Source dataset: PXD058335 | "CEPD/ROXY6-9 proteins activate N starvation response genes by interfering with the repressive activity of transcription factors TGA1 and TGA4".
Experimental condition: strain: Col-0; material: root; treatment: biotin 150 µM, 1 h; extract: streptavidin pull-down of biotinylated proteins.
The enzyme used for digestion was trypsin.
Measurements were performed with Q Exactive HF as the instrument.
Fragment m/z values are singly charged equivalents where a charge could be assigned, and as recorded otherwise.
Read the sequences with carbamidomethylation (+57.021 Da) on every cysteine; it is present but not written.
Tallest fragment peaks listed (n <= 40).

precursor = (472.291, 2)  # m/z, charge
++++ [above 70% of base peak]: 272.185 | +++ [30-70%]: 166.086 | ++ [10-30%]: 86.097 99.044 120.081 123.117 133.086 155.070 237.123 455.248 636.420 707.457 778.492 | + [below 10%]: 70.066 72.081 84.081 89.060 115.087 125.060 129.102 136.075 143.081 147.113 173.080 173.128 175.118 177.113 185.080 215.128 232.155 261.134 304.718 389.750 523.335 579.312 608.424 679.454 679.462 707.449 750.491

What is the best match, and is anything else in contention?
IRVPGIAAF, 0.95

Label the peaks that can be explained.
166.086 (y1) | 237.123 (y2) | 523.335 (b5) | 636.420 (b6) | 707.457 (b7) | 778.492 (b8) | 389.750 (b8^2) | 608.424 (a6) | 679.462 (a7) | 70.066 (imm(P)) | 72.081 (imm(V)) | 86.097 (imm(L/I)) | 120.081 (imm(F))

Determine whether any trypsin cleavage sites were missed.
Missed cleavages: 1; C-terminal to R2.